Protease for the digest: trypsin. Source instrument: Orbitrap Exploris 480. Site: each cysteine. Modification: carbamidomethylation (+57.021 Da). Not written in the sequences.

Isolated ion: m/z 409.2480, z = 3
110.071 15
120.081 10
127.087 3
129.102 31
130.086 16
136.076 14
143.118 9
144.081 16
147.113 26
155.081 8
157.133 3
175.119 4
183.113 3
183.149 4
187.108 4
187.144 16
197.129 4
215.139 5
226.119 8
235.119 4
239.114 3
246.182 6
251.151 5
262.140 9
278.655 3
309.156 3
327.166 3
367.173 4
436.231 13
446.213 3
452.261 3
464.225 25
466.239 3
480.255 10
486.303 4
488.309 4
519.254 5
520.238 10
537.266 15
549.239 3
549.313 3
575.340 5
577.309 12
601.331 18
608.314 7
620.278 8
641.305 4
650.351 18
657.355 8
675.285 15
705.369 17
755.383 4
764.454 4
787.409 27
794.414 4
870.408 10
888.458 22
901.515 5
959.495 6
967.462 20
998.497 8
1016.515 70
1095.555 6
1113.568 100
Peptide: KVPHYLIEVK
How sure: probable
PTMs: none | Formula: C59H96N14O14 | Theoretical neutral mass: 1224.7230 Da | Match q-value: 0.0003 | Order not fixed by the main ion series: K1-P3, Y5-L6, I7-E8
What each peak is:
mz,ion
110.07,imm H
129.10,y1-18
130.09,y1-17
136.08,imm Y
147.11,y1
246.18,y2
488.31,y4
608.31,b5-17
764.45,y6
901.52,y7
Probably mixed in: IPGATHIQFDK, 3+, precursor 409.56. Ions: y2 262.14, y4 537.27, b6 577.31, y5 650.35, y6 787.41, y7 888.46, y8 959.50, y9 1016.52, y10 1113.57